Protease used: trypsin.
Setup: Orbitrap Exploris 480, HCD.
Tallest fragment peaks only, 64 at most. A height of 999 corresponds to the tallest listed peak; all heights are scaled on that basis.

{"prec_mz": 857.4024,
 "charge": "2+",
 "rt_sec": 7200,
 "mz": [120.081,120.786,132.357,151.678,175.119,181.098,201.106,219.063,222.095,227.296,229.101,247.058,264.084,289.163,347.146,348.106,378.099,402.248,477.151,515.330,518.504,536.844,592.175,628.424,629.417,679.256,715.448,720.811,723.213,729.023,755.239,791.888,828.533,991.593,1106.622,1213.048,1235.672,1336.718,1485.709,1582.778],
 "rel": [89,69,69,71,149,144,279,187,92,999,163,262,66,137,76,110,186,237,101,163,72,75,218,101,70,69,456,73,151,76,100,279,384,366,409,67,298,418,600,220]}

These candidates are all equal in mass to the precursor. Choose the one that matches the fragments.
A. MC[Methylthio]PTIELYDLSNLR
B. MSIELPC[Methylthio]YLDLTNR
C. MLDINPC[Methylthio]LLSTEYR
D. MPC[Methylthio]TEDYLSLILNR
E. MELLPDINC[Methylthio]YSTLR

Chosen: D (MPC[Methylthio]TEDYLSLILNR).

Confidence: 99%
Ions assigned:
y12: 1485.709
y6: 715.448
y11: 1336.718
y9: 1106.622
y7: 828.533
y8: 991.593
y10: 1235.672
a2: 201.106
y13 2+: 791.888
internal PC[Methylthio]: 247.058
y3: 402.248
y13: 1582.778
internal PC[Methylthio]TED: 592.175
internal PC[Methylthio]-CO: 219.063
b3: 378.099
b2: 229.101
y4: 515.330
b6: 723.213
y1: 175.119
y2: 289.163
internal PC[Methylthio]T: 348.106
y5: 628.424
internal PC[Methylthio]TE: 477.151
internal PC[Methylthio]TEDY: 755.239